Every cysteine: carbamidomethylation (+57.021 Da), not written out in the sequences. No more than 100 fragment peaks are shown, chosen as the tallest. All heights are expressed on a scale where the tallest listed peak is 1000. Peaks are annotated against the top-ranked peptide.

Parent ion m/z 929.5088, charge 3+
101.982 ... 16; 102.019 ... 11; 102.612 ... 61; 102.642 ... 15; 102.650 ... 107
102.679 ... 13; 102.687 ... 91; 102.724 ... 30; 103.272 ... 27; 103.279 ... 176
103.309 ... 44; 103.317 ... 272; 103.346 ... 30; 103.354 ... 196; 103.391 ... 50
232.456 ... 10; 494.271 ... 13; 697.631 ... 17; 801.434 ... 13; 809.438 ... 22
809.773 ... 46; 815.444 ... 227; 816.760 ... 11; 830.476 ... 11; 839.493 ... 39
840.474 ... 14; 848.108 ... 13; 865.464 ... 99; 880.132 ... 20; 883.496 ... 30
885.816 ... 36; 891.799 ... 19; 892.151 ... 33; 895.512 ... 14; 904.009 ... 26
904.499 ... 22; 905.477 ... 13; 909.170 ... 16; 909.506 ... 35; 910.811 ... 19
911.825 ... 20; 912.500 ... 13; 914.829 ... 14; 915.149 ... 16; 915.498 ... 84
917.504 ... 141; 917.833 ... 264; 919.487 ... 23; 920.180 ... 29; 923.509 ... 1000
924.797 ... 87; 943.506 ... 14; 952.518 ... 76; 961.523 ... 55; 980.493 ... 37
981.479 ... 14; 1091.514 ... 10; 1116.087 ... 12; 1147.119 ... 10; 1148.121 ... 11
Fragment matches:
494.271  y5
865.464  y8 +SQR
980.493  y9 +D
952.518  y17^2
1116.087  y20^2 +VVE
815.444  y22^3 +GR
883.496  b8
839.493  b15^2
904.009  b16^2 +E
961.523  b17^2 +D
1147.119  b20^2 +SQR
1091.514  y10-H2O
943.506  y17-H2O^2
830.476  b15-H2O^2
895.512  b16-NH3^2
923.509  parent-H2O^3
Putative IDs:
1) KVDGRVVEPKRAVSREDSQRPGAHL, 90%
Mods: none
Formula: C117H200N42O37
Mass error: -0.5 ppm
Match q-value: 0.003

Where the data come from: Species: Homo sapiens. Experimental condition: material: prefrontal cortex, sarkosyl-insoluble filament extract; clinical group: FTLD-TDP type C; extract: sarkosyl-insoluble, chymotrypsin digest; fraction: 3. Enzymatic digestion was performed using chymotrypsin. Acquired on Q Exactive Plus with HCD.